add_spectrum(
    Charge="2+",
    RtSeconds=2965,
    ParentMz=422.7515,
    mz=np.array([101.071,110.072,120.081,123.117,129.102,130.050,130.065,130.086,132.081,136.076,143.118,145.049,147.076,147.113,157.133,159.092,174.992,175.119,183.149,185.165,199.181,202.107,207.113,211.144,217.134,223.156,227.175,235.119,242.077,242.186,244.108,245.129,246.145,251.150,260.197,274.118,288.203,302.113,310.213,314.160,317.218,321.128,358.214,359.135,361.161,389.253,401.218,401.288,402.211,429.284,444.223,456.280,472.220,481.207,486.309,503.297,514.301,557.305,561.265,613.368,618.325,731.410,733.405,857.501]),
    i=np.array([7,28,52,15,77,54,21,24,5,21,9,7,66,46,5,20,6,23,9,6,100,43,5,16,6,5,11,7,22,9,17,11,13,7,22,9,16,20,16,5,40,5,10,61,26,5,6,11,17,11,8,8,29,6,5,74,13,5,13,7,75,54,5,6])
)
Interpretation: LLDWGIK (confidence 0.99)
PTMs: none
Chemical formula: C41H65N9O10
Precursor error: +3.6 ppm
Bonds covered: 6 of 6
Stretches of unproven order: none
Explained peaks: 129.102 (y1-H2O), 130.086 (y1-NH3), 147.113 (y1), 159.092 (W immonium), 199.181 (a2), 227.175 (b2), 242.186 (y2-H2O), 260.197 (y2), 317.218 (y3), 359.135 (internal DWG), 472.220 (internal LDWG), 503.297 (y4), 618.325 (y5), 731.410 (y6)

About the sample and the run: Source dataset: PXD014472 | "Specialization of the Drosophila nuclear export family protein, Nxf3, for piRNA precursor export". organism=Drosophila melanogaster. Ovaries from about 100 w1118 flies lysed in RIPA buffer, Nxf3 immunoprecipitated with an antibody on protein A/G magnetic beads, trypsin-digested on beads, analysed on a Q Exactive HF and searched with SequestHT in Proteome Discoverer 2.2. The sample: strain: w1118; material: ovary; genotype: wild type (control); time: 3-5 days old; treatment: Nxf3 immunoprecipitation; extract: anti-Nxf3 immunoprecipitate, on-bead trypsin digest. Enzyme: trypsin. Mass spectrometer: Q Exactive HF. Fragmentation method: HCD.